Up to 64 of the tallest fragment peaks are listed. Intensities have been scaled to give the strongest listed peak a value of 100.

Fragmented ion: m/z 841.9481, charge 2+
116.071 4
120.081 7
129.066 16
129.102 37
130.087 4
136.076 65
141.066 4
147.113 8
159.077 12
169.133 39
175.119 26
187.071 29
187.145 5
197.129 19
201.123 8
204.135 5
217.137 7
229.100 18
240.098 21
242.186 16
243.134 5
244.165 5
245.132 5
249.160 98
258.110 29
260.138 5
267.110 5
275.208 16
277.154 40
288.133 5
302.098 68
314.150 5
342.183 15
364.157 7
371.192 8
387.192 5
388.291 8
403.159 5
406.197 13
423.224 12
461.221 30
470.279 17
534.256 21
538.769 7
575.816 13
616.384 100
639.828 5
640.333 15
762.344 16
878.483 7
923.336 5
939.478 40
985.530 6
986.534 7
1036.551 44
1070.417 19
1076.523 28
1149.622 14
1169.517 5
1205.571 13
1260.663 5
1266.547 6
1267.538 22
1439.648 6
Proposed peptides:
1. YIEQIGTFDPMLKK (99%)
PTMs: none | Chemical formula: C78H123N17O22S | Theoretical neutral mass: 1681.8749 Da | Intensity explained: 44% | Bonds covered: 9 of 13 | Neutral mass: 1681.882 Da | Order taken from the database: Y1-I2, G6-T7, F8-D9, P10-M11
Assigned peaks: 120.081 is immonium F; 129.102 is y1-H2O; 130.087 is y1-NH3; 136.076 is immonium Y; 147.113 is y1; 249.160 is a2; 275.208 is y2; 277.154 is b2; 342.183 is int. PML; 371.192 is int. IEQ; 388.291 is y3; 406.197 is b3; 470.279 is int. PMLK; 534.256 is b4; 616.384 is y5; 878.483 is y7; 1036.551 is y9; 1260.663 is y11-NH3

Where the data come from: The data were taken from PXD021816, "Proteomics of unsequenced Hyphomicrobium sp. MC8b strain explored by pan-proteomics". The sample derives from Hyphomicrobium sp. MC8b. Enzyme used for proteolysis: trypsin. MS/MS acquired on Q Exactive HF.